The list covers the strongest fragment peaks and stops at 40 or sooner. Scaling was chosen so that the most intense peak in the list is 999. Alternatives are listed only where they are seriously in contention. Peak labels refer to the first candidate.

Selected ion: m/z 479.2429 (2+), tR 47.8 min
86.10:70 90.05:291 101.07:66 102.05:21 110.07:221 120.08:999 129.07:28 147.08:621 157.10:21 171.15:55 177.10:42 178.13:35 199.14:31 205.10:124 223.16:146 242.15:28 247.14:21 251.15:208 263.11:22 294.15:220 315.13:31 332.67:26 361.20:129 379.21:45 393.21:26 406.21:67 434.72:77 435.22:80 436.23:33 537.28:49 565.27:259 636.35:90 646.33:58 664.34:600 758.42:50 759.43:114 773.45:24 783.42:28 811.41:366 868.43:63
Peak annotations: 90.05 y1+; 147.08 y2+; 294.15 y3+; 393.21 y4+; 251.15 b2+; 379.21 b3+; 436.23 b4+; 565.27 b5+; 664.34 b6+; 332.67 b6++; 811.41 b7+; 406.21 b7++; 868.43 b8+; 434.72 b8++; 129.07 y2-H2O+; 361.20 b3-H2O+; 646.33 b6-H2O+; 223.16 a2+; 537.28 a5+; 636.35 a6+; 783.42 a7+; 177.10 internal FG-CO; 205.10 internal FG; 242.15 internal LQ; 247.14 internal VF; 315.13 internal QGE; 86.10 immonium L/I; 101.07 immonium Q; 102.05 immonium E; 110.07 immonium H; 120.08 immonium F; 435.22 b8++ iso1
Top candidate: HLQGEVFGA [0.99]
Mods: none
Chemical formula: C43H64N12O13
Calculated monoisotopic mass: 956.4716 Da
Error: -0.3 ppm
Explained intensity: 94%
Backbone bonds with an ion: 7 of 8
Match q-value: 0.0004
Protein: Antigen peptide transporter 1 (TAP1, Q03518)
Position in protein: 259-267
Residues the ladder does not order: H1-L2

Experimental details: The sample was sourced from Homo sapiens. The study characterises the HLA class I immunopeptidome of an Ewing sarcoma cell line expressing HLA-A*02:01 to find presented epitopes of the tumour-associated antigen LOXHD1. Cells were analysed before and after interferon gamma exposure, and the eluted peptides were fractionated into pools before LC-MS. Recorded for this sample: run type: fraction series; strain: SK-N-MC expressing HLA-A*02:01; material: cells; health: Ewing sarcoma; treatment: interferon gamma; dose: 100 IU/mL; time: 24 h; extract: HLA class I peptides (bb7.2 immunoprecipitation); fraction: 7. There was no protease digestion in this experiment. These are HCD spectra acquired on Orbitrap Fusion.